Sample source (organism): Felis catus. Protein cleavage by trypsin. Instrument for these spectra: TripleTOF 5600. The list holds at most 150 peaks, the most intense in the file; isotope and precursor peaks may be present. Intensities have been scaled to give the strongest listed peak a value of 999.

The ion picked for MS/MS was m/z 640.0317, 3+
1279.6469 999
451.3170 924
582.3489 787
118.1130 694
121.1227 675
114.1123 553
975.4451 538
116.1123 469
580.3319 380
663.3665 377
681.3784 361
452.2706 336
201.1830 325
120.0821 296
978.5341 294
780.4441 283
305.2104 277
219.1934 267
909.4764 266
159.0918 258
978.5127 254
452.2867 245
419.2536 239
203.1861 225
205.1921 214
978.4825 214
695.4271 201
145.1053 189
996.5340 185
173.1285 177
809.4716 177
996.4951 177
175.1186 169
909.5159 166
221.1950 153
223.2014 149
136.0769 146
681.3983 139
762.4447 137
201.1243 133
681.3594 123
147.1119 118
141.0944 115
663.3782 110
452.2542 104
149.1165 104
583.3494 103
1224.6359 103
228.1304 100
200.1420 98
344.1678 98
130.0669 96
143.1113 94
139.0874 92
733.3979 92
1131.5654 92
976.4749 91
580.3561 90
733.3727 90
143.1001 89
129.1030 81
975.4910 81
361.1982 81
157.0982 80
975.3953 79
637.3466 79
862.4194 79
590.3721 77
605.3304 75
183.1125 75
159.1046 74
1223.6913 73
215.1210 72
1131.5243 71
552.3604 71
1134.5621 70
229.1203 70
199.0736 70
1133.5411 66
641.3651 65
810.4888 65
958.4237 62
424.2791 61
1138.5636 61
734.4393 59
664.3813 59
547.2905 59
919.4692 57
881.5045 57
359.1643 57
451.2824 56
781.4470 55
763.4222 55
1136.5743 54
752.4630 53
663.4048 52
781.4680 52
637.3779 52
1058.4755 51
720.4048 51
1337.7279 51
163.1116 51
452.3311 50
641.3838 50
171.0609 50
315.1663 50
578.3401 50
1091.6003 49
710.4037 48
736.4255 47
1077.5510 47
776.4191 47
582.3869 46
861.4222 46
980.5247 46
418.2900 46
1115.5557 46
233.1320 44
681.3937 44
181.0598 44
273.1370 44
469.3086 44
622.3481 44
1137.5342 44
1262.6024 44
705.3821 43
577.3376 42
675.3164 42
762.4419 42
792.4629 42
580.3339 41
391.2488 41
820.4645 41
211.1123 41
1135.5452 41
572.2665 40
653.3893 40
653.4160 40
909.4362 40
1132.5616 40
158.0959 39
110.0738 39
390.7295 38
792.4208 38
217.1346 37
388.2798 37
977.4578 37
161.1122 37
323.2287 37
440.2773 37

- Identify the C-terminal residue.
  The residue is lysine (K).

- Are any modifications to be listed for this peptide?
  Yes, it is modified: an iTRAQ 8-plex tag on the N-terminus and an iTRAQ 8-plex tag on K11.

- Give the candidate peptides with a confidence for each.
  [+304.2054]-FQTVESINLMK[+304.2054] 99%

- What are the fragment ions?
  451.32 y(1), 582.35 y(2), 695.43 y(3), 809.47 y(4), 452.29 b(1), 580.33 b(2), 681.38 b(3), 780.44 b(4), 909.48 b(5), 996.53 b(6), 792.46 y(4)-NH3, 663.38 b(3)-H2O, 762.44 b(4)-H2O, 763.42 b(4)-NH3, 978.51 b(6)-H2O, 1091.60 b(7)-H2O, 424.28 a(1), 653.39 a(3), 305.21 cleaved tag, 114.11 tag reporter, 116.11 tag reporter, 118.11 tag reporter, 121.12 tag reporter, 583.35 y(2) 13C, 664.38 b(3)-H2O 13C, 781.45 b(4) 13C

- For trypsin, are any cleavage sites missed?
  No.

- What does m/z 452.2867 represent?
  The identity of the m/z 452.2867 peak is b(1): the first residue (F), charge 1+.